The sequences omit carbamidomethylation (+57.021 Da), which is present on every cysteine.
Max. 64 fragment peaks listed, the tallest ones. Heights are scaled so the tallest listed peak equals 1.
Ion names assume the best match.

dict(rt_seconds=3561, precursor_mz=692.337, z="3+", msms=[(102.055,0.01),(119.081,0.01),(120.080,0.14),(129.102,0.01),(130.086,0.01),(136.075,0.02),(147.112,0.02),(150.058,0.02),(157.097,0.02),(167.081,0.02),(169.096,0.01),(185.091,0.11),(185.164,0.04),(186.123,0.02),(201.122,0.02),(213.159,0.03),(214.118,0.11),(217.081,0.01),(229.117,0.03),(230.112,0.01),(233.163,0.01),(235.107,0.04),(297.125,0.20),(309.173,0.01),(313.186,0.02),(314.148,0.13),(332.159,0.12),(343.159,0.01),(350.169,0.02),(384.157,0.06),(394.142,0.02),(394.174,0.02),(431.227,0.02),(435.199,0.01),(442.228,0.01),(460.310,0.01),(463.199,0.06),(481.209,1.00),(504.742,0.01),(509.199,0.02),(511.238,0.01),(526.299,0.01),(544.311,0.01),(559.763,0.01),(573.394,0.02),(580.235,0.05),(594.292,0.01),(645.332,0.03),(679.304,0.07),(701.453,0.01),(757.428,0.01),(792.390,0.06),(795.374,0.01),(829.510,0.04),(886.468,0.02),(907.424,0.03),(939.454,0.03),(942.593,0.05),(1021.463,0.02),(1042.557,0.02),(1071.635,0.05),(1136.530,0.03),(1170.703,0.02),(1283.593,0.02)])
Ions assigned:
ion	m/z
y1	147.112
y3	394.174
y4	509.199
y5	580.235
y6	679.304
y8	939.454
b3	435.199
b5	645.332
b7	907.424
b8^2	504.742
b9	1136.530
b10	1283.593
y1-H2O	129.102
y1-NH3	130.086
b9-H2O^2	559.763
immonium F	120.080
immonium Y	136.075
Likeliest peptide: YRDPLFDTQFIVADCSK [0.99]
Modifications: only the fixed ones; Bonds covered: 11 of 16; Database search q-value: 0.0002; Protein match: mRNA (guanine-N(7))-methyltransferase (LOC116289651, A0A6P8HIP5); Residues: 181-197; Precursor neutral mass: 2073.989 Da; Residues the ladder does not order: Y1-D3, P4-L5, F6-D7, C15-S16
Probable co-eluting peptide: VNVEIQQLSLLK/2 at m/z 692.41, with b2 214.118, b3 313.186, b4 442.228, y4 460.310, y5 573.394, y6 701.453, y7 829.510, y8 942.593, y9 1071.635, y10 1170.703

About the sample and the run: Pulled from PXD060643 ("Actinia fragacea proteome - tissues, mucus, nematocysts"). Source organism: Actinia fragacea. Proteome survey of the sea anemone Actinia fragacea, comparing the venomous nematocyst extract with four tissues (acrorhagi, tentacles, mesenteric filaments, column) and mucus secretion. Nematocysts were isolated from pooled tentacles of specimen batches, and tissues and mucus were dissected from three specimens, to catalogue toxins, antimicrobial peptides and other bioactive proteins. Conditions of this sample: extract: SDT buffer protein extract, trypsin digest. Protein cleavage by trypsin. These spectra were measured on Q Exactive HF.